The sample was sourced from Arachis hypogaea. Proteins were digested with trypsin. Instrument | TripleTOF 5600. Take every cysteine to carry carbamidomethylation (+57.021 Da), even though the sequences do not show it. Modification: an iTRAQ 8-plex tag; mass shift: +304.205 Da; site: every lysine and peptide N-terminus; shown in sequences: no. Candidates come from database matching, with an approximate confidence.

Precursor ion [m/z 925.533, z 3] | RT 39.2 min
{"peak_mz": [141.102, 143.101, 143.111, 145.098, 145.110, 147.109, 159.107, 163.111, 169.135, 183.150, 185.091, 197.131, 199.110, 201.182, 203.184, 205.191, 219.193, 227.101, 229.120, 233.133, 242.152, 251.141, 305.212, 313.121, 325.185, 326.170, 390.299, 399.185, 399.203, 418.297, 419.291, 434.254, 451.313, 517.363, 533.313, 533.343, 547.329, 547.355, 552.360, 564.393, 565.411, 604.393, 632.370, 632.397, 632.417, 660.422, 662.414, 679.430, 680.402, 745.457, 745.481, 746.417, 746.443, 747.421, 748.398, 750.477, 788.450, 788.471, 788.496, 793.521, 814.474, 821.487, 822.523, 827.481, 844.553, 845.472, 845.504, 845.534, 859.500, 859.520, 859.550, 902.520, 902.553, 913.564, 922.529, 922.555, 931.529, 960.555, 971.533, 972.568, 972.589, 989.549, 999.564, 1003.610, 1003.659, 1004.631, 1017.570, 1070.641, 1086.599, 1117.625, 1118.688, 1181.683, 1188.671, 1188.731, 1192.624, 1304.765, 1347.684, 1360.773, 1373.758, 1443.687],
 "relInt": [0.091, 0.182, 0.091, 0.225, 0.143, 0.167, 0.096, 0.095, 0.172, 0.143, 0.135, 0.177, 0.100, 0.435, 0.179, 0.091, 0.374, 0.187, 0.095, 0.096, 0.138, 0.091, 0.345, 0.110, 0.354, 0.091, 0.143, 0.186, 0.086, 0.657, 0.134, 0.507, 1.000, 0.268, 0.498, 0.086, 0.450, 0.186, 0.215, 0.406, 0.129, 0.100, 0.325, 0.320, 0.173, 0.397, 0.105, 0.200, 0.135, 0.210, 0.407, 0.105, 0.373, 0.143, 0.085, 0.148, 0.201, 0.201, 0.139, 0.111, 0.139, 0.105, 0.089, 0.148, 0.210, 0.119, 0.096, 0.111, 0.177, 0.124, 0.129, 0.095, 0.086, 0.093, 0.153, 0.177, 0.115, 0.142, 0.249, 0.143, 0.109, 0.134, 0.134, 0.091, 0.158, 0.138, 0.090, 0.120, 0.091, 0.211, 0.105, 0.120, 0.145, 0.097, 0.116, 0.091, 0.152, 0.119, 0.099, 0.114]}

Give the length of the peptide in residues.
Peptide length = 21 residues.

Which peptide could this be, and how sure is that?
IDVIVSN(+0.98)AAANPSVDPILQTK
Conf.: 95%

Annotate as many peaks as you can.
y1 = 451.313; b1 = 418.297; b4 = 745.481; cleaved tag = 305.212; b3 = 632.397; y2 = 552.360; b8 = 1117.625; b5 = 844.553; int. PSVD = 399.185; y6 = 1003.659; b9 = 1188.671; a1 = 390.299; y4 = 793.521; y7 = 1118.688; y3-18 = 662.414; a3 = 604.393; b11 = 1373.758; b6-18 = 913.564; y9 = 1304.765; int. DPI = 326.170

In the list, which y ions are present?
y1, y2, y4, y6, y7 and y9.

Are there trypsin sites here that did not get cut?
No.

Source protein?
Uncharacterized protein (Ahy_B03g062640, A0A444ZUZ8), residues 228 to 248 (shared; other genes: 1).